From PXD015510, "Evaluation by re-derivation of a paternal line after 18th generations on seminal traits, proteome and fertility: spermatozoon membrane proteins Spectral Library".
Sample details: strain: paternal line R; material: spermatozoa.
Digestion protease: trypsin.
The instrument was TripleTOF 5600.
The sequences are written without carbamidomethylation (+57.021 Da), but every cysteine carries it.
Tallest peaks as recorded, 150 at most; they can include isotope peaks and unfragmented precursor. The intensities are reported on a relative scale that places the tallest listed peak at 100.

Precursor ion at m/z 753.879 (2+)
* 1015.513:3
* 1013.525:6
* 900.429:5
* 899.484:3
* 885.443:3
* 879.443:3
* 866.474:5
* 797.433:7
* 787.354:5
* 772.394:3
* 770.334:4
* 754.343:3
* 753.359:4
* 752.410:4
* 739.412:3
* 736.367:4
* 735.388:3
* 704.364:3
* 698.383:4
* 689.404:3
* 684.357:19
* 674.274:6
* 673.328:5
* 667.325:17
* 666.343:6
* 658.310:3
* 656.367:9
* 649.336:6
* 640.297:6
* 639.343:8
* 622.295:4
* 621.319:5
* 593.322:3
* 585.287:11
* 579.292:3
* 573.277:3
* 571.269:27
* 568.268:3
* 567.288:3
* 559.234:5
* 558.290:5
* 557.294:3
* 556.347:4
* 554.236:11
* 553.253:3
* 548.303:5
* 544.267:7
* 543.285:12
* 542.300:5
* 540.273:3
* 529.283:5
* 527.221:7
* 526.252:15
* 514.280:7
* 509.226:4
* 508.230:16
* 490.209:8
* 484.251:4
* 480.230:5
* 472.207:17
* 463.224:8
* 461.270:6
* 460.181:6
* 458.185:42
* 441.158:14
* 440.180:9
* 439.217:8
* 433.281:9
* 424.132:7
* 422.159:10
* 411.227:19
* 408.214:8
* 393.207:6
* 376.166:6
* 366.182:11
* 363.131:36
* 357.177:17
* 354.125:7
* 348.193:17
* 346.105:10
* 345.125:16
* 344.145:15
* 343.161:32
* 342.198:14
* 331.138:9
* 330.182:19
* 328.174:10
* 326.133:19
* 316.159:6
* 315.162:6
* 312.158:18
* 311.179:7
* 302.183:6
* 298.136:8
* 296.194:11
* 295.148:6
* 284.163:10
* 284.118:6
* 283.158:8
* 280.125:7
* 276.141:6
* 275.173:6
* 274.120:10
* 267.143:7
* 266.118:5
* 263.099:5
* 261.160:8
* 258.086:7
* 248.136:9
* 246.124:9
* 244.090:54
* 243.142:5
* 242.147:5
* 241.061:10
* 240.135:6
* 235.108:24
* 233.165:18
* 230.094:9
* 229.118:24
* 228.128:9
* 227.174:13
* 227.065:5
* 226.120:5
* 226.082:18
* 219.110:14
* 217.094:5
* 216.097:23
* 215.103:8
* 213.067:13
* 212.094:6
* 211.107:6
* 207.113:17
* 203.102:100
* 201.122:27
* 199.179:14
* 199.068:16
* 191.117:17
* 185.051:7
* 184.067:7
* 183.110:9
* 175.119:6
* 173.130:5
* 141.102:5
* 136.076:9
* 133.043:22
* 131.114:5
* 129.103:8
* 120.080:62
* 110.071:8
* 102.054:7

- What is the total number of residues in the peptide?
  It has 13 residues.

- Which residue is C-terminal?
  Serine (S).

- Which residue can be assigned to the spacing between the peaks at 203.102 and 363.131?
  The gap amounts to 160.029; the matching residue is cysteine (C) with carbamidomethylation at residue mass 160.031.

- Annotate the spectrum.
  203.102 = y2 +PS; 363.131 = y3 +C; 244.090 = b2 +NE; 343.161 = b3 +V; 458.185 = b4 +D; 571.269 = b5 +L; 684.357 = b6 +L; 797.433 = b7 +L; 345.125 = y3-H2O; 226.082 = b2-H2O; 227.065 = b2-NH3; 326.133 = b3-NH3; 440.180 = b4-H2O; 441.158 = b4-NH3; 553.253 = b5-H2O; 554.236 = b5-NH3; 666.343 = b6-H2O; 667.325 = b6-NH3; 1013.525 = b9-H2O; 216.097 = a2; 315.162 = a3; 342.198 = internal-DLL; 344.145 = internal-EVD; 461.270 = internal-LLSF; 102.054 = Imm-E; 120.080 = Imm-F; 133.043 = Imm-C(cam)

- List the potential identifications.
  NEVDLLLSFICPS
Probability correct: 0.99

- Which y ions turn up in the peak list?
  y2 and y3.

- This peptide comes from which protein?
  NXPE C-terminal domain-containing protein (G1TM85), residues 552 to 564 (shared; other genes: 1).